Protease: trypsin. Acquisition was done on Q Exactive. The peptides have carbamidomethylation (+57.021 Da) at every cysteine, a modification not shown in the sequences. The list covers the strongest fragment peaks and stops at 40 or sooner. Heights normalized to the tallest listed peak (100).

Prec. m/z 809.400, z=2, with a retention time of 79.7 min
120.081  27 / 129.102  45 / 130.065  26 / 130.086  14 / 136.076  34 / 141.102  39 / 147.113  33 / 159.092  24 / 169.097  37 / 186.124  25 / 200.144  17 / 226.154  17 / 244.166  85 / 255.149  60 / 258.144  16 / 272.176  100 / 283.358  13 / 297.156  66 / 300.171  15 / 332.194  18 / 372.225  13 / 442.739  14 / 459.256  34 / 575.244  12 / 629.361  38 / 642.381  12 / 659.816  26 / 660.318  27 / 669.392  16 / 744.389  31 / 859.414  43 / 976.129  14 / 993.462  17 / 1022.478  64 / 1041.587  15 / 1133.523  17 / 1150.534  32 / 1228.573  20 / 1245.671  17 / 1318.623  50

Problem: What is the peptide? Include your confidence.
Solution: WLPAQYDDGISQPK 99%

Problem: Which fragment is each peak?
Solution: 129.10 (y_1-18), 130.09 (y_1-17), 136.08 (imm. Y), 141.10 (int PA-28), 147.11 (y_1), 159.09 (imm. W), 169.10 (int PA), 226.15 (y_2-18), 244.17 (y_2), 258.14 (int GIS), 272.18 (a_2), 297.16 (int PAQ), 300.17 (b_2), 372.23 (y_3), 459.26 (y_4), 575.24 (int PAQYD), 629.36 (y_6), 659.82 (y_12(2+)), 660.32 (y_12(2+) iso1), 744.39 (y_7), 859.41 (y_8), 1022.48 (y_9), 1150.53 (y_10), 1228.57 (b_11-18), 1318.62 (y_12)

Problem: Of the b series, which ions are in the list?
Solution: b2.

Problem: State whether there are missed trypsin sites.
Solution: There are none.